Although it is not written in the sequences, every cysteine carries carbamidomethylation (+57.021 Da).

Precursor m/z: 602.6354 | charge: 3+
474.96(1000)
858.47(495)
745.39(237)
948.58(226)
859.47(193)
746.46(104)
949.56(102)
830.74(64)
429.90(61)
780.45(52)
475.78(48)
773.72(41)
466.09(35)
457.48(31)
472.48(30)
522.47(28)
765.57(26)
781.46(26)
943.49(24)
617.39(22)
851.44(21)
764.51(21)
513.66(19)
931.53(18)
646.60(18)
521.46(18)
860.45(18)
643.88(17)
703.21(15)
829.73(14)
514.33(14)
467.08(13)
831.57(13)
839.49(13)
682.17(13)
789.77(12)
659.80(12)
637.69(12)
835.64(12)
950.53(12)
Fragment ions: 474.96 y8²⁺, 858.47 b6, 745.39 b5, 948.58 y8, 859.47 b6+i, 746.46 b5+i, 949.56 y8+i, 830.74 b13²⁺, 429.90 b6²⁺, 780.45 y6, 773.72 b12²⁺, 522.47 y9-H2O²⁺, 781.46 y6+i, 617.39 y5, 851.44 y7, 764.51 b12-H2O²⁺
Putative peptide: RYFDYIPAYENLNK
Confidence: high
Competing matches: none found
Mods: none | Calculated mass: 1804.8784 Da | Explained intensity: 85% | Source protein: Cytochrome c oxidase subunit 1 (B9G79_16885, A0A1Z3NCB6) | Location: 457-470 | Taxon: Bdellovibrio bacteriovorus | Observed mass: 1804.884 Da | Residues the ladder does not order: R1-Y5, E10-L12

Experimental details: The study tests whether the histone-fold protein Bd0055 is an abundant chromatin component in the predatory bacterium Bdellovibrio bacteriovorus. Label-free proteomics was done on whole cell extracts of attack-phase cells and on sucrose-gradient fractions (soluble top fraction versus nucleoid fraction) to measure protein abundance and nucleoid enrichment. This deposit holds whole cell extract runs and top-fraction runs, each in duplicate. For digestion, trypsin was used. Fragmentation = CID. Fragment m/z values are accurate only to about 0.5.